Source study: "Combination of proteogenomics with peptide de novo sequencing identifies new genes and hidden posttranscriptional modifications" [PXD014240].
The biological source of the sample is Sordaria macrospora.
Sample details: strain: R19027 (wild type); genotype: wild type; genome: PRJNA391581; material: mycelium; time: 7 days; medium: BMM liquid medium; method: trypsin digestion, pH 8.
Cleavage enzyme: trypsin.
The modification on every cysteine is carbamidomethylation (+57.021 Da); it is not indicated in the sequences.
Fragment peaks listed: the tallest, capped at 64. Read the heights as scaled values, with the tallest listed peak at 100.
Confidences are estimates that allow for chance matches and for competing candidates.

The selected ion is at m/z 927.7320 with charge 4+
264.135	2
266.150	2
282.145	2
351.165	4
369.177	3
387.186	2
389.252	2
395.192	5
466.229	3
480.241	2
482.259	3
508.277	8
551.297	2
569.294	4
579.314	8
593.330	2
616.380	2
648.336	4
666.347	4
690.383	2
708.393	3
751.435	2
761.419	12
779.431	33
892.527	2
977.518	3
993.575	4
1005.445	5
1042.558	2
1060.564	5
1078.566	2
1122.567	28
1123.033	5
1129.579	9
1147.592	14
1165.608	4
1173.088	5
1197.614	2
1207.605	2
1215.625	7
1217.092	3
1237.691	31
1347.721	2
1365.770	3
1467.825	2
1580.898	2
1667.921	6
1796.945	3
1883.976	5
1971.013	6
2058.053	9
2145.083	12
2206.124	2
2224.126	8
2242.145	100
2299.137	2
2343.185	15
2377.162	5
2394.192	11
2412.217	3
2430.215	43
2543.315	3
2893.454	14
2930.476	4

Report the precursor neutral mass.
With 1.00728 as the proton mass, (m/z − 1.00728) × 4 = 3706.899 Da.

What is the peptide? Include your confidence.
APPAEISIPTTSISTPSSSSESGGTKPFTLYNITLR
Reliability: confident

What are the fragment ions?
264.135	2 ?
266.150	2 b3
282.145	2 ?
351.165	4 ?
369.177	3 ?
387.186	2 internal PTTS
389.252	2 y3
395.192	5 internal PPAE
466.229	3 b5
480.241	2 ?
482.259	3 ?
508.277	8 internal PPAEI
551.297	2 ?
569.294	4 ?
579.314	8 b6
593.330	2 ?
616.380	2 y5
648.336	4 b7-H2O
666.347	4 b7
690.383	2 ?
708.393	3 ?
751.435	2 a8
761.419	12 b8-H2O
779.431	33 b8
892.527	2 y7
977.518	3 b10
993.575	4 y8
1005.445	5 ?
1042.558	2 ?
1060.564	5 b11-H2O
1078.566	2 b11
1122.567	28 ?
1123.033	5 ?
1129.579	9 ?
1147.592	14 b12-H2O
1165.608	4 b12
1173.088	5 ?
1197.614	2 ?
1207.605	2 ?
1215.625	7 y23++
1217.092	3 ?
1237.691	31 y10
1347.721	2 b14-H2O
1365.770	3 y11
1467.825	2 ?
1580.898	2 y14
1667.921	6 y15
1796.945	3 y16
1883.976	5 y17
1971.013	6 y18
2058.053	9 y19
2145.083	12 y20
2206.124	2 ?
2224.126	8 y21-H2O
2242.145	100 y21
2299.137	2 ?
2343.185	15 y22
2377.162	5 ?
2394.192	11 ?
2412.217	3 y23-H2O
2430.215	43 y23
2543.315	3 y24
2893.454	14 ?
2930.476	4 ?

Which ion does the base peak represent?
The signal at m/z 2242.145 is annotated y21: the last 21 residues (PSSSSESGGTKPFTLYNITLR), charge 1+.

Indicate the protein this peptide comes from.
PX domain-containing protein (SMACR_06654, A0A8S8ZP50), residues 2 to 37.

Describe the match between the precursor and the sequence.
Error in ppm: +1.3 (calculated m/z 927.7308).